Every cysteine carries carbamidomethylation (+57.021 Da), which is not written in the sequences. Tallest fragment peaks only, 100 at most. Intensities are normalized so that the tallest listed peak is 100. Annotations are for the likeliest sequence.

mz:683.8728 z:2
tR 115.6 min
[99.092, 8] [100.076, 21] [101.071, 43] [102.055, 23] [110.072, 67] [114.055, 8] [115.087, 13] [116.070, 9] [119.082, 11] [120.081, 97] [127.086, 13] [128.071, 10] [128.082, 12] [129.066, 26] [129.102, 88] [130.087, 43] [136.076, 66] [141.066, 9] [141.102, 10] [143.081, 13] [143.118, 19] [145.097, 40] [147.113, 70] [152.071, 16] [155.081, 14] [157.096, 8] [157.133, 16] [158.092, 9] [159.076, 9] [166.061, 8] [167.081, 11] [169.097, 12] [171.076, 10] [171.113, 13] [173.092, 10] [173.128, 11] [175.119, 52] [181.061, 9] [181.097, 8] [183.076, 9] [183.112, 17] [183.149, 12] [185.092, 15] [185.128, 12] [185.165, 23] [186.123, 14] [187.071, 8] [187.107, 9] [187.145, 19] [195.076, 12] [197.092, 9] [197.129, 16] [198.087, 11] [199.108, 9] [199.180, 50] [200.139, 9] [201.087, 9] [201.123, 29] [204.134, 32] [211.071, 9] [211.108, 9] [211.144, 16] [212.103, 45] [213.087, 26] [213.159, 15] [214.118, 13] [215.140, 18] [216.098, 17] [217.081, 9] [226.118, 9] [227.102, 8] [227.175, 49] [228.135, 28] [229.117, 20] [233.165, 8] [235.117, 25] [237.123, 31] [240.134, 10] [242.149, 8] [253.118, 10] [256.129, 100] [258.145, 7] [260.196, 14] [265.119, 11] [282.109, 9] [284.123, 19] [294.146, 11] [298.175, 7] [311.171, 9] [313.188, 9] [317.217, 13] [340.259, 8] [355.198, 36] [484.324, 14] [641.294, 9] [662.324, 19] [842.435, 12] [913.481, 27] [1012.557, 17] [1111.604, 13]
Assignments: 147.113 (y1 +K), 260.196 (y2 +I), 842.435 (y7), 913.481 (y8 +A), 1012.557 (y9 +V), 1111.604 (y10 +V), 128.071 (b1 +[Delta:H(2)C(2)]-T), 256.129 (b2 +Q), 355.198 (b3 +V), 129.102 (y1-H2O), 130.087 (y1-NH3), 100.076 (a1), 228.135 (a2), 101.071 (imm(Q)), 120.081 (imm(F)), 136.076 (imm(Y))
Call: [Delta:H(2)C(2)]-TQVVAGTNYFIK 90%
Bond coverage: 7 of 11
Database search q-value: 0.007

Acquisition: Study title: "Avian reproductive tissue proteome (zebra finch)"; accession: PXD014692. The specimen is from Taeniopygia guttata. Sample details: run type: fraction series; extract: RIPA buffer protein extract, SDS-PAGE in-gel tryptic digest. The digestion used trypsin. MS2 spectra: HCD, acquired on Q Exactive.